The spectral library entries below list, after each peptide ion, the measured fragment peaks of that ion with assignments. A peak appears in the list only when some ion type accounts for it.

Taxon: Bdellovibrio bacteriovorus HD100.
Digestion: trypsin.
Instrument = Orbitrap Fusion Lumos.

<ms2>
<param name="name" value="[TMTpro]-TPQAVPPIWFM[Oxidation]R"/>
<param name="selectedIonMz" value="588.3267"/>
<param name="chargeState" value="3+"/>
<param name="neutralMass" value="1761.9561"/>
<MZ>305.214 401.223 406.261 433.224 449.751 475.322 481.750 591.304 603.377 631.375 655.299 674.418 702.411 801.445 865.438 898.491 962.489</MZ>
<rel_int>16 12 100 12 26 18 42 16 11 42 18 11 87 32 18 95 29</rel_int>
<annotation>"whole tag" "y_6-CH4SO++" "b_1+" "y_6++" "y_7-CH4SO++" "a_2+" "y_7++" "y_4-CH4SO+" "a_3+" "b_3+" "y_4+" "a_4+" "b_4+" "y_6-CH4SO+" "y_6+" "y_7-CH4SO+" "y_7+"</annotation>
</ms2>
ID confidence: very strong